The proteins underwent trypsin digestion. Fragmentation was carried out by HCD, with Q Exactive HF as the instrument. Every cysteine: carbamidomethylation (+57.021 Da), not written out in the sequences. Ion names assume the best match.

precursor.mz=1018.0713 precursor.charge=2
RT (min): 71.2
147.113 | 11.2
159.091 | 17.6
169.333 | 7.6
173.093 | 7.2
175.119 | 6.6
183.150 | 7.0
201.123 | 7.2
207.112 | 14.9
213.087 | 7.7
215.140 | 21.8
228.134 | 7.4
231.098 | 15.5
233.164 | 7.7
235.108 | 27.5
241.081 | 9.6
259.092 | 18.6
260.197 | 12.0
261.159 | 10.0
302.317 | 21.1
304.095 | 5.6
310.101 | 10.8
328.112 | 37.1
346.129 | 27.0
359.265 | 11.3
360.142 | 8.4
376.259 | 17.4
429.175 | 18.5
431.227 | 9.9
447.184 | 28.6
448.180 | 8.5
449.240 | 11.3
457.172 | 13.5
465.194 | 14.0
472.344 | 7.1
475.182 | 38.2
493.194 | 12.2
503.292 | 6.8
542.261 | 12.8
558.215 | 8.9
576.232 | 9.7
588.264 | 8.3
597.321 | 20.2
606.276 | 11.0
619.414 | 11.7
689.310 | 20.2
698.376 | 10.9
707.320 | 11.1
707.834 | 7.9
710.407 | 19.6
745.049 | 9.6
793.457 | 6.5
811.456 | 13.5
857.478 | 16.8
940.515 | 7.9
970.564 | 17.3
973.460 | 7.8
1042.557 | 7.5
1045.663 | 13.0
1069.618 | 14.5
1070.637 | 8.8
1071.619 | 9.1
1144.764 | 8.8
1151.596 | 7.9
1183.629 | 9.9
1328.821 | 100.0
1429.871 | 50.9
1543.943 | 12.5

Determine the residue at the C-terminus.
Lysine, K.

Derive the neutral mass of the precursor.
Applying (m/z − 1.00728) × 2 yields 2034.128 Da.

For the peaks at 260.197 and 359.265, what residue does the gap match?
Observed 99.068, residue mass 99.068, matched to valine (V).

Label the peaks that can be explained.
147.11 y1
260.20 y2
359.27 y3
472.34 y4
619.41 y5
1045.66 y9
1328.82 y12
1429.87 y13
259.09 b2
346.13 b3
493.19 b4
606.28 b5
707.32 b6
241.08 b2-H2O
328.11 b3-H2O
475.18 b4-H2O
588.26 b5-H2O
689.31 b6-H2O
231.10 a2
465.19 a4
207.11 internal SF-CO
215.14 internal IT
233.16 internal FI-CO
235.11 internal SF
261.16 internal FI
449.24 internal SFIT
597.32 internal PSVAEL

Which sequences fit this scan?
{"EESFITPSVAELIFIVLK": "99%"}